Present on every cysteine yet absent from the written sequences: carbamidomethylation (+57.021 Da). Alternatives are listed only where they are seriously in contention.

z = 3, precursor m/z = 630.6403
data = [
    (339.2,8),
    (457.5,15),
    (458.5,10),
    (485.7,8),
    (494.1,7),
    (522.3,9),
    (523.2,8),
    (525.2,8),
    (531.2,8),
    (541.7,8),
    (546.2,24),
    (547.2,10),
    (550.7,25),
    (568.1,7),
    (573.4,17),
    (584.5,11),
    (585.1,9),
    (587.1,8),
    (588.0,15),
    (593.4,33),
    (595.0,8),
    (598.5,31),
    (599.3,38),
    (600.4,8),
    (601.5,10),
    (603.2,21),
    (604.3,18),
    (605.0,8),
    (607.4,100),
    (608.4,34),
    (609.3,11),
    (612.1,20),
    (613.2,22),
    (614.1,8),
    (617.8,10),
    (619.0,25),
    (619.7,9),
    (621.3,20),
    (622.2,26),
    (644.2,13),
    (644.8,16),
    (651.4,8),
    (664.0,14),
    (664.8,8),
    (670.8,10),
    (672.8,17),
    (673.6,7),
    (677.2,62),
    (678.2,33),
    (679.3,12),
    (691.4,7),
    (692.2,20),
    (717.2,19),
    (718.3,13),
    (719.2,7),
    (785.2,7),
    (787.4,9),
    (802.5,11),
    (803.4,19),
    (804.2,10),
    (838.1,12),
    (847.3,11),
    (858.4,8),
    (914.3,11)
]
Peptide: KTMEINPDNGIMEELR (very likely)
PTMs: none
Molecular formula: C78H132N22O28S2
Theoretical neutral mass: 1888.9023 Da
Mass error: -1.7 ppm
Intensity explained: 38%
Backbone bonds with an ion: 7 of 15
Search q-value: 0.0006
Order taken from the database: K1-I5, P7-N9, E13-L15
Fragment annotation: 607.4 b11(2+) | 677.2 y5 | 678.2 y5+i | 598.5 b11-H2O(2+) | 550.7 b10(2+) | 546.2 y4 | 603.2 b5 | 717.2 b6 | 672.8 b12(2+) | 644.2 y11(2+) | 847.3 y7 | 547.2 y4+i | 522.3 b9(2+) | 858.4 b15(2+) | 587.1 y10(2+)

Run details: Digested with trypsin. Method used for fragmentation: CID. Fragment m/z values are accurate only to about 0.5.